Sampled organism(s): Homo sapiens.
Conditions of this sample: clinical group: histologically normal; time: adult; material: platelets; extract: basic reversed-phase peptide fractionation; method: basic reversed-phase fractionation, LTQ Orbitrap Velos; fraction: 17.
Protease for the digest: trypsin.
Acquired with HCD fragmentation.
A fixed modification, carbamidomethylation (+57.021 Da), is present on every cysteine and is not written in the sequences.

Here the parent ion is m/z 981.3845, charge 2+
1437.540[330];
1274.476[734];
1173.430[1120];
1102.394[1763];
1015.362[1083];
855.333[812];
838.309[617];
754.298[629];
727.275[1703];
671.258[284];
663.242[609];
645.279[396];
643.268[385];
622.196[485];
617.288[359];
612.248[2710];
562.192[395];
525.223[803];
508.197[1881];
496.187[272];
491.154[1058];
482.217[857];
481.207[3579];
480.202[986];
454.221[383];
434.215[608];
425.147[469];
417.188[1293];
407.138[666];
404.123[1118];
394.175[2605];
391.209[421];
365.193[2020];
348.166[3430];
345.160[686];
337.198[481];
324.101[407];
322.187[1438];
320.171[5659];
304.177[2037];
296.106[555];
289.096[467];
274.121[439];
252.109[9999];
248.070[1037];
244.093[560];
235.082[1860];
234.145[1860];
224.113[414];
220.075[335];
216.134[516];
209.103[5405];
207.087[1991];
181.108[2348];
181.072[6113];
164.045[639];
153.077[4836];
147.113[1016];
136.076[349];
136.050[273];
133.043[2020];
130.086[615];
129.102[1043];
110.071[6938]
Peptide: [+43.0058]-HALCYTASCQDMSCSK [confident]
Chemical formula: C76H120N24O29S4
Calculated mass: 1960.7536 Da
Precursor mass error: +0.4 ppm
Intensity explained: 65%
Source protein: P-selectin (SELP, P16109)
Residues: 155-170
Protein's organism: Homo sapiens
Labelled peaks: Imm-H at 110.07 | y1-H2O+ at 129.10 | y1-NH3+ at 130.09 | Imm-C(cam) at 133.04 | Imm-Y at 136.08 | y1+ at 147.11 | a1+ at 153.08 | b1+ at 181.07 | y2-H2O+ at 216.13 | internal SC-CO at 220.08 | a2+ at 224.11 | y2+ at 234.15 | internal QD at 244.09 | internal SC at 248.07 | b2+ at 252.11 | internal LC at 274.12 | internal CQ at 289.10 | internal CY-CO at 296.11 | internal CY at 324.10 | a3+ at 337.20 | internal ALC at 345.16 | b3+ at 365.19 | y3+ at 394.18 | internal CQD at 404.12 | internal CYT-H2O at 407.14 | internal CYT at 425.15 | y4+ at 481.21 | internal SCQD at 491.15 | internal CYTA at 496.19 | b4+ at 525.22 | y5+ at 612.25 | y6+ at 727.28 | y7-NH3+ at 838.31 | y7+ at 855.33 | y8+ at 1015.36 | y9+ at 1102.39 | y10+ at 1173.43 | y11+ at 1274.48 | y12+ at 1437.54